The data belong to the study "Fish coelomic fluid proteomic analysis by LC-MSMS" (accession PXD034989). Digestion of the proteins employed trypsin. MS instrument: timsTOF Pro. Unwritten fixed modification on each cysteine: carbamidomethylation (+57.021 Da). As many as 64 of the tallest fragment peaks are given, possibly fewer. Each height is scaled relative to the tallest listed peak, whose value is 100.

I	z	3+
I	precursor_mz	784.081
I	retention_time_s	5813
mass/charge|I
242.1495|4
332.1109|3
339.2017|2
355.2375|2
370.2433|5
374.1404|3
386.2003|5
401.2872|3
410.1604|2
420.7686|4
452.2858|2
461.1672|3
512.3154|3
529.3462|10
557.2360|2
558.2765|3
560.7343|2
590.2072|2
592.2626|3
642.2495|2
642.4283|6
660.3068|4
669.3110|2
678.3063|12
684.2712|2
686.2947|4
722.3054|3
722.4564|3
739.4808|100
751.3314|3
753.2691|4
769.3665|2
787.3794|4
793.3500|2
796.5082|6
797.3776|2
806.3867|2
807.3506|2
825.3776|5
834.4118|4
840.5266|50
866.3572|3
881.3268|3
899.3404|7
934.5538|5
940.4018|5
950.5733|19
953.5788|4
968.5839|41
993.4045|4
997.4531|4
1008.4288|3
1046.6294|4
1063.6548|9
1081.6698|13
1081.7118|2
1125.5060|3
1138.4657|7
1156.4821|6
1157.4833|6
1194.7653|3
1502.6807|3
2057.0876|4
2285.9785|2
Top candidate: GSLQYEFDSELLQTPIQLLR
Probability correct: 0.99
Alternatives: none
Modifications: none
Formula: C106H168N26O34
Calculated monoisotopic mass: 2349.2216 Da
Matched intensity: 74%
Bonds covered: 12 of 19
Residues the ladder does not order: G1-Q4, Y5-E6, S9-E10, L18-R20
Peak labels:
242.1495  int(LQ)
332.1109  int(DSE)
339.2017  int(PIQ)
370.2433  y(6)^2
386.2003  b(4)
401.2872  y(3)
420.7686  y(7)^2
452.2858  int(PIQL)
512.3154  y(4)-NH3
529.3462  y(4)
642.4283  y(5)
660.3068  b(6)-H2O
678.3063  b(6)
722.4564  y(6)-NH3
739.4808  y(6)
797.3776  a(7)
825.3776  b(7)
840.5266  y(7)
940.4018  b(8)
950.5733  y(8)-H2O
968.5839  y(8)
1063.6548  y(9)-H2O
1081.6698  y(9)
1138.4657  b(10)-H2O
1156.4821  b(10)
1157.4833  b(10) isotope
1194.7653  y(10)